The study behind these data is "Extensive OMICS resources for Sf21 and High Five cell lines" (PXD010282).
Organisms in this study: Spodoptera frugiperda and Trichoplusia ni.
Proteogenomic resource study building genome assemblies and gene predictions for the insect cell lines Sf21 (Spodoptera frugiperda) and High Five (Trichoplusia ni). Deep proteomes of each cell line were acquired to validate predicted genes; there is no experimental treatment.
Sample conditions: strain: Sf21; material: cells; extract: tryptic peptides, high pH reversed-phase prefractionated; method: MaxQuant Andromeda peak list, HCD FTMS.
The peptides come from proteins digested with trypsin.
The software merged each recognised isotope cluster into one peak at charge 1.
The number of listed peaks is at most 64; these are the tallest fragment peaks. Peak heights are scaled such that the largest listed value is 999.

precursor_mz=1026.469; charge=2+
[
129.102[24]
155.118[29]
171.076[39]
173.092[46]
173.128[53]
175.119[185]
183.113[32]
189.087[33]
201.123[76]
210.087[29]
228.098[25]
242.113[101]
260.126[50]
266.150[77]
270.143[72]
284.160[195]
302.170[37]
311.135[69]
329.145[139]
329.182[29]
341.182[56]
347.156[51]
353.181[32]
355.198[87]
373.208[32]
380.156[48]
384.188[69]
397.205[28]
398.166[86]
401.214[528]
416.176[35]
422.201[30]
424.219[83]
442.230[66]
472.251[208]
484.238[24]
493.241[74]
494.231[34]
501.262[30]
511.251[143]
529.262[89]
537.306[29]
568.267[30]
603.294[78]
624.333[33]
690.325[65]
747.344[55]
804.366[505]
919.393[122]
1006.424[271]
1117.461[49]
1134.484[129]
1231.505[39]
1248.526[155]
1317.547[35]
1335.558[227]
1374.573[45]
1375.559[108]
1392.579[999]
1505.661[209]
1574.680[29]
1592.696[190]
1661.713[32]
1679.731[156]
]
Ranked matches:
1) ISTASSIGSNQSDGGSMAPER (confidence 0.99)
Modified residues: none
Molecular formula: C80H134N26O35S
Monoisotopic mass: 2050.9226 Da
Precursor neutral mass: 2050.923 Da
Residues the ladder does not order: I1-S2, P19-E20
Marked peaks:
- internal-ST-H2O, 171.076
- internal-TA, 173.092
- a2, 173.128
- y1, 175.119
- b2-H2O, 183.113
- internal-ST, 189.087
- b2, 201.123
- b3-H2O, 284.160
- b3, 302.170
- internal-STAS, 347.156
- b4-H2O, 355.198
- b4, 373.208
- y3-NH3, 384.188
- y3, 401.214
- b5-H2O, 442.230
- y4, 472.251
- b6-H2O, 529.262
- y5, 603.294
- y6, 690.325
- y7, 747.344
- y8, 804.366
- y9, 919.393
- y10, 1006.424
- y11-NH3, 1117.461
- y11, 1134.484
- y12-NH3, 1231.505
- y12, 1248.526
- y13-H2O, 1317.547
- y13, 1335.558
- y14-H2O, 1374.573
- y14-NH3, 1375.559
- y14, 1392.579
- y15, 1505.661
- y16-H2O, 1574.680
- y16, 1592.696
- y17-H2O, 1661.713
- y17, 1679.731